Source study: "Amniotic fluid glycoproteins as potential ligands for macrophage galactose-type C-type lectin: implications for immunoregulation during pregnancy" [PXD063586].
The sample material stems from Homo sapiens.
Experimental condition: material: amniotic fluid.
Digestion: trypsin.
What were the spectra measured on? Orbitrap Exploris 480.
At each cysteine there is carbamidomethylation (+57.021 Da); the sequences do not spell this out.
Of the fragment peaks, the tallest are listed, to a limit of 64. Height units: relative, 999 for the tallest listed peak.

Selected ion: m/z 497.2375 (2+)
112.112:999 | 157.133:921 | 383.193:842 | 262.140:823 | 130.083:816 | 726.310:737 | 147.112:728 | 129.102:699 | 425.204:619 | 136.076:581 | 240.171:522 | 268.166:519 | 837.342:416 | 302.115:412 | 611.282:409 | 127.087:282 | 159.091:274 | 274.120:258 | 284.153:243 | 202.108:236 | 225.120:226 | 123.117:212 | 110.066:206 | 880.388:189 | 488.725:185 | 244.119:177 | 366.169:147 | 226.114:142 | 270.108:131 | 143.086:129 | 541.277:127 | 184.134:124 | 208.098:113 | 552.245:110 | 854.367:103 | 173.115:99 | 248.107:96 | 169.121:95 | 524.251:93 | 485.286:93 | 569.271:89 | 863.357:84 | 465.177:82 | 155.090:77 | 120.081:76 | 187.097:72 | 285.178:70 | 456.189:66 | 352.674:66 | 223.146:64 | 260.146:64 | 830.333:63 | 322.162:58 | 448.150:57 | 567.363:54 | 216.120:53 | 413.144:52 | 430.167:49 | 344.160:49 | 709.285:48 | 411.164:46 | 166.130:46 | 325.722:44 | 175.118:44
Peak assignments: 147.112 is y(1), 262.140 is y(2), 425.204 is y(3), 611.282 is y(4), 726.310 is y(5), 854.367 is y(6), 268.166 is b(2), 383.193 is b(3), 569.271 is b(4), 129.102 is y(1)-H2O, 709.285 is y(5)-NH3, 837.342 is y(6)-NH3, 366.169 is b(3)-NH3, 552.245 is b(4)-NH3, 830.333 is b(6)-NH3, 112.112 is a(1), 240.171 is a(2), 541.277 is a(4), 488.725 is prec-NH3^2+, 274.120 is DW-CO internal, 302.115 is DW internal, 465.177 is DWY internal, 136.076 is Imm-Y, 159.091 is Imm-W
Peptide call: [Delta:H(2)C(2)]-IQDWYDK
Estimated confidence: very likely
PTMs: an acetaldehyde adduct on the N-terminus; Precursor mass error: +0.1 ppm; Intensity explained: 63%; Cleavages seen: 6 of 6; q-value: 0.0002; Protein match: Keratin, type I cytoskeletal 9 (KRT9, P35527); Location: 185-191; Stretches of unproven order: none